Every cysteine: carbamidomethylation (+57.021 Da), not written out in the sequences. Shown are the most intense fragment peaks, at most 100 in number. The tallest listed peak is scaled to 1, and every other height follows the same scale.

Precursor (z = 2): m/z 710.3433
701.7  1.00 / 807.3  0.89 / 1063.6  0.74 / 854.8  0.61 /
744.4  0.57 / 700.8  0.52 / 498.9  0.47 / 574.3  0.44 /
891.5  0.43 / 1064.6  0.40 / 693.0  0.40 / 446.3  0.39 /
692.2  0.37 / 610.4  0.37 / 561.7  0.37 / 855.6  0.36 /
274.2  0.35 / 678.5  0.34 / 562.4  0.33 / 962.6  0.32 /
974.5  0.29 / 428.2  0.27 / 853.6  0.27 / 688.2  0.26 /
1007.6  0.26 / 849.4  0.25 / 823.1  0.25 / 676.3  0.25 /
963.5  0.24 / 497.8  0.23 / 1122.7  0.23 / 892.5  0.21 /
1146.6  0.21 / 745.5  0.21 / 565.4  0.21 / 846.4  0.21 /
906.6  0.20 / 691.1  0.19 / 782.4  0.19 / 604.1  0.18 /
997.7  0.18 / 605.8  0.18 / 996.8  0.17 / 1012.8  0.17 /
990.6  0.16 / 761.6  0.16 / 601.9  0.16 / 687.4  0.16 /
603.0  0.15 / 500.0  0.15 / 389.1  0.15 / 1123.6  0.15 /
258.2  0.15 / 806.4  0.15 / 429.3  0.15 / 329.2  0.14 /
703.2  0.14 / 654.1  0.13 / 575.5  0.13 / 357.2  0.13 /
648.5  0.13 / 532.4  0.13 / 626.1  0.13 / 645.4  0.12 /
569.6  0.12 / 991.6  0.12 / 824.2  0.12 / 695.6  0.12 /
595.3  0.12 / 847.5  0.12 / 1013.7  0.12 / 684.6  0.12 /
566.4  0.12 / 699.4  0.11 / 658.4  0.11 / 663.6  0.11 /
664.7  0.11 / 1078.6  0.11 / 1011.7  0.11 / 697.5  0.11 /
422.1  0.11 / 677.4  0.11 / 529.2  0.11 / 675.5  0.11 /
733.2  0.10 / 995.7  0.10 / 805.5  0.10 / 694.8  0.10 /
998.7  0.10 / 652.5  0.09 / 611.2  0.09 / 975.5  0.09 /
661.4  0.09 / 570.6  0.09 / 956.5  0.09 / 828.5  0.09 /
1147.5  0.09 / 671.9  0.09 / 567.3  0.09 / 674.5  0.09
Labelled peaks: {"258.2": "b3+", "274.2": "y2+", "329.2": "a4+", "357.2": "b4+", "389.1": "y3+", "446.3": "y4+", "574.3": "y5+", "575.5": "y5+ isotope", "610.4": "y12++", "676.3": "b7+", "677.4": "b7+ isotope", "687.4": "y6+", "701.7": "precursor-H2O++", "744.4": "y7+", "745.5": "y7+ isotope", "828.5": "b9-H2O+", "846.4": "b9+", "847.5": "b9+ isotope", "891.5": "y8+", "892.5": "y8+ isotope", "956.5": "b10-H2O+", "962.6": "y9+", "963.5": "y9+ isotope", "974.5": "b10+", "975.5": "b10+ isotope", "1063.6": "y10+", "1064.6": "y10+ isotope", "1146.6": "b12+", "1147.5": "b12+ isotope"}
Match: AEGVTAM[Oxidation]GLQGDVR
Assignment confidence: 99%
Modified residues: oxidation on M7
Chemical formula: C57H98N18O22S
Calculated mass: 1418.6824 Da
Intensity explained: 37%
Bond coverage: 11 of 13
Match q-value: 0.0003
Taxon: Chlamydomonas reinhardtii
Precursor neutral mass: 1418.672 Da
Stretches of unproven order: A1-E2, V13-R14

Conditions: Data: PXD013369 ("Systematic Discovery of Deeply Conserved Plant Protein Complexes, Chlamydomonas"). Sample: Chlamydomonas reinhardtii. Recorded for this sample: run type: fraction series; strain: UTEX 2337 (cell wall-less); material: whole cells; extract: nuclear extract (CelLytic PN kit); method: size exclusion fractionation (BioSep-SEC-s4000), Orbitrap Fusion; fraction: 34. Digestion protease: trypsin. Low-resolution MS/MS; allow 0.5 m/z on fragment masses.